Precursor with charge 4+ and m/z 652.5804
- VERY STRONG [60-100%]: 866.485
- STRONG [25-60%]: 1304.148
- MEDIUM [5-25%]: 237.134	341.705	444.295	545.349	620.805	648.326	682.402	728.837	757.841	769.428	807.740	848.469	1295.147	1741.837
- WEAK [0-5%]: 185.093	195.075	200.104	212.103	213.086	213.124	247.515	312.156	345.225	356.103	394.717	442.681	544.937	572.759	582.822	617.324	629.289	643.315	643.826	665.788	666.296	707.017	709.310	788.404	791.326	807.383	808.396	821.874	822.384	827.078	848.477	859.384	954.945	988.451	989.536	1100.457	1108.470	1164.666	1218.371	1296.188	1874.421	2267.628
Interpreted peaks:
* 345.225 = y3
* 444.295 = y4
* 545.349 = y5
* 682.402 = y6
* 341.705 = y6^2
* 769.428 = y7
* 866.485 = y8
* 1164.666 = y11
* 582.822 = y11^2
* 827.078 = y21^3
* 665.788 = b10^2
* 757.841 = b12^2
* 821.874 = b13^2
* 1741.837 = b14
* 848.477 = y8-H2O
* 954.945 = b16-NH3^2
* 648.326 = precursor-NH3^4
* 1304.148 = precursor^2
* 185.093 = internal PS
* 200.104 = internal AQ
* 312.156 = internal PVD
* 666.296 = b10^2 13C
Peptide: KPVDEYK(cm)DC(cam)HLAQVPSHTVVAR (prob. 0.35); alternatively K(cm)PVDEYKDC(cam)HLAQVPSHTVVAR (prob. 0.30); alternatively something unlisted (prob. 0.35)
Localization is not certain.
Observed mass: 2606.292 Da

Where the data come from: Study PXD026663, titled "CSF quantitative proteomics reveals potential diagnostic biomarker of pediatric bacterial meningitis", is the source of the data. Source organism: Homo sapiens. The sample: material: cerebrospinal fluid. Proteolysis: trypsin. MS used: Q Exactive. Processing: isotope clusters collapsed and converted to charge 1; other peaks left as measured.